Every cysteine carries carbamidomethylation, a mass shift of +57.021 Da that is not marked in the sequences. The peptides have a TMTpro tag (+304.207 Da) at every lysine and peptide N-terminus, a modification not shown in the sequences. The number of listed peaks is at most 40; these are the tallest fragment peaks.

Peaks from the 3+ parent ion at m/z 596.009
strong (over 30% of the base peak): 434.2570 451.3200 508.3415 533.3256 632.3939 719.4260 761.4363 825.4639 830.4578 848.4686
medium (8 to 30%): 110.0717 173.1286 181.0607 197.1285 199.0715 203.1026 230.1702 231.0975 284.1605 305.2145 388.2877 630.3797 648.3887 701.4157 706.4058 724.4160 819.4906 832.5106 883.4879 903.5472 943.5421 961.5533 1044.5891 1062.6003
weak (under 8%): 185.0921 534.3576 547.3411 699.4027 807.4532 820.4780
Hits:
1. EVVESITESGK: 99%
Modified residues: only the fixed ones
Formula: C65[13C]14H134N14[15N]4O27
Monoisotopic mass: 1785.0017 Da
Share of listed intensity explained: 74%
Precursor neutral mass: 1785.005 Da
Peak assignments: {"b3": 632.3939, "b4": 761.4363, "b5": 848.4686, "b5-18": 830.4578, "y2": 508.3415, "b2": 533.3256, "y1": 451.3200, "y5": 825.4639, "b1": 434.2570, "y4": 724.4160, "int TE-28": 203.1026, "int TE": 231.0975, "b7-18": 1044.5891, "b6-18": 943.5421, "y4-18": 706.4058, "b7": 1062.6003, "intact tag": 305.2145, "b6": 961.5533, "y5-18": 807.4532, "a5": 820.4780}

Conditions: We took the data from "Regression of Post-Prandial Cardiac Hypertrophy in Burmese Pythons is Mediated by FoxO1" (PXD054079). The sample derives from Python bivittatus. Peptides were produced with trypsin as the protease. MS/MS acquired on Q Exactive HF-X. Multiply charged fragments may be listed at their singly charged m/z, since the data were charge-deconvoluted.